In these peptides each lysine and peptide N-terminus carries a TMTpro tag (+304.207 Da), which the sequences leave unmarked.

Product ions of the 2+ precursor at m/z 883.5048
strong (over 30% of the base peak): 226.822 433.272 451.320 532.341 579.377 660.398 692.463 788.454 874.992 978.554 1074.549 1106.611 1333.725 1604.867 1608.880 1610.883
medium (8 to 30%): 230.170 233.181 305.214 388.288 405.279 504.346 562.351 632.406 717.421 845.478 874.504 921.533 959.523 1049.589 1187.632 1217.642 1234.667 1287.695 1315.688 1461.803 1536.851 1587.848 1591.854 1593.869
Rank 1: QVQGAGNDLQK
Match probability: 99%
Modifications: only the fixed ones; Molecular formula: C63[13C]14H130N18[15N]4O24; Precursor error: -1.6 ppm; Intensity explained: 69%; Bonds covered: 10 of 10; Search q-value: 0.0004; Source protein: TIGR03545 family protein (Bd2946, Q6MJ40); Position in protein: 264-274; Species: Bdellovibrio bacteriovorus; Observed mass: 1764.995 Da
What each peak is: y1 at 451.320; y2 at 579.377; y3 at 692.463; y5 at 921.533; y6 at 978.554; y7 at 1049.589; y8 at 1106.611; y9 at 1234.667; y10 at 1333.725; b1 at 433.272; b2 at 532.341; b3 at 660.398; b4 at 717.421; b5 at 788.454; b6 at 845.478; b7 at 959.523; b8 at 1074.549; b9 at 1187.632; b10 at 1315.688; y2-NH3 at 562.351; y9-NH3 at 1217.642; a1 at 405.279; a2 at 504.346; a3 at 632.406; a10 at 1287.695; prec-H2O++ at 874.504; prec-NH3++ at 874.992; intact tag at 305.214

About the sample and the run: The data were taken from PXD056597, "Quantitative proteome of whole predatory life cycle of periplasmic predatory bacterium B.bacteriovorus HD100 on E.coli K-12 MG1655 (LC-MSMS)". Sample origin: Bdellovibrio bacteriovorus HD100. The digesting enzyme was trypsin. Instrument | Orbitrap Fusion Lumos.